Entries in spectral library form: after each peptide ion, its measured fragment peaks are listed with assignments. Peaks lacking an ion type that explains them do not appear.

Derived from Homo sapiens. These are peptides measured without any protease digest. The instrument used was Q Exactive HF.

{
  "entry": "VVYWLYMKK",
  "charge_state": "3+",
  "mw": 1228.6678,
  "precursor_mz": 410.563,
  "peaks": [[86.097, 72, "immonium L/I"], [129.103, 65, "y(1)-H2O"], [136.076, 93, "immonium Y"], [147.114, 10, "y(1)"], [159.092, 31, "immonium W"], [171.150, 100, "a(2)"], [199.145, 8, "b(2)"], [260.144, 19, "MK internal"], [275.209, 16, "y(2)"], [322.156, 45, "YW-CO internal"], [350.152, 28, "YW internal"], [406.250, 13, "y(3)"], [569.315, 18, "y(4)"], [682.396, 66, "y(5)"], [868.479, 29, "y(6)"]]
}
Confidence in the match: confident

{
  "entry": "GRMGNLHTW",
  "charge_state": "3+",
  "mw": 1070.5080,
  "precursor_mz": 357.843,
  "peaks": [[86.097, 100, "immonium L/I"], [87.056, 12, "immonium N"], [104.054, 37, "immonium M"], [110.072, 61, "immonium H"], [159.092, 22, "immonium W"], [197.103, 26, "b(2)-NH3"], [205.097, 6, "y(1)"], [214.130, 41, "b(2)"], [352.197, 6, "LHT internal"], [375.181, 7, "b(7)-NH3(2+)"], [402.194, 41, "b(4)"], [425.194, 7, "y(3)-H2O"], [443.204, 8, "y(3)"], [516.235, 27, "b(5)"], [538.277, 8, "y(4)-H2O"], [601.325, 9, "a(6)"], [612.294, 9, "b(6)-NH3"], [629.320, 19, "b(6)"]]
}
Confidence in the match: confident